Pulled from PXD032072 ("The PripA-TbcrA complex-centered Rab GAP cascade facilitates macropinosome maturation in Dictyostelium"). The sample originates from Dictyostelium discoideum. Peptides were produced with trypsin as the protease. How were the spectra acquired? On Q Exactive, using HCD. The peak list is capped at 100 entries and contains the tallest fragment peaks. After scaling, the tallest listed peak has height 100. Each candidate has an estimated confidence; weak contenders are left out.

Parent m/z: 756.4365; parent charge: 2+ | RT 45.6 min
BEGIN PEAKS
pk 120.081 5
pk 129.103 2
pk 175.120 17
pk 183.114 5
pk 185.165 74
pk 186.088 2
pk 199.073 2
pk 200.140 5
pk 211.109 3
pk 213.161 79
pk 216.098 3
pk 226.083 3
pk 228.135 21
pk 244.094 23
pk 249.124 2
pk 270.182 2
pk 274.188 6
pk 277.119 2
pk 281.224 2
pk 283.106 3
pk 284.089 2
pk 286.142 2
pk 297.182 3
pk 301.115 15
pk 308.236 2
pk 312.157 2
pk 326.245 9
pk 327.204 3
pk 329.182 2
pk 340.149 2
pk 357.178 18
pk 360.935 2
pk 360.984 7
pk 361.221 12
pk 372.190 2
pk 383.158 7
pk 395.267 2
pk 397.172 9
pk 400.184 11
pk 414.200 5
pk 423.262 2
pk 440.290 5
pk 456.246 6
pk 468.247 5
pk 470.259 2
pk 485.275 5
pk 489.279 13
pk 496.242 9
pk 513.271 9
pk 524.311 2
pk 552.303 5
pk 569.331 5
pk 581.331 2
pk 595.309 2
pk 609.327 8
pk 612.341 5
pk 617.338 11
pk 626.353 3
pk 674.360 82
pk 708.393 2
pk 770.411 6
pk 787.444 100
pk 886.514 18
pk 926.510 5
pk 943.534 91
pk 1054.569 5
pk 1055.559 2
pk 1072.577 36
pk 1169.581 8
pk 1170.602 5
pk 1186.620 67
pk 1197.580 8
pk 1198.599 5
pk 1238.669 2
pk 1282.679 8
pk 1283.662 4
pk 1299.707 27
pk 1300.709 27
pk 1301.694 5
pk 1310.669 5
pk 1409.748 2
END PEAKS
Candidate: LVINEGVLGQQSVR [0.99]
Elemental formula: C65H114N20O21 | Theoretical neutral mass: 1510.8467 Da | Precursor error: +7.7 ppm | Backbone bonds with an ion: 12 of 13 | Observed mass: 1510.858 Da | Order not shown by the fragments: L1-V2
Labelled peaks:
y1 175.12
y2 274.19
y3 361.22
y4 489.28
y5 617.34
y6 674.36
y7 787.44
y8 886.51
y9 943.53
y10 1072.58
y11 1186.62
y12 1299.71
b2 213.16
b3 326.25
b4 440.29
b5 569.33
b6 626.35
b12 1238.67
y7-NH3 770.41
y9-NH3 926.51
y10-H2O 1054.57
y10-NH3 1055.56
y12-NH3 1282.68
b3-H2O 308.24
b4-NH3 423.26
b5-NH3 552.30
b6-NH3 609.33
b7-NH3 708.39
a2 185.17
int. GQ 186.09
int. IN-CO 200.14
int. QS 216.10
int. NE-H2O 226.08
int. IN 228.14
int. NE 244.09
int. GVL 270.18
int. NEG-H2O 283.11
int. EGV 286.14
int. NEG 301.12
int. VIN 327.20
int. INE 357.18
int. NEGV 400.18
int. INEG 414.20
int. VINE 456.25
y12 isotope 1300.71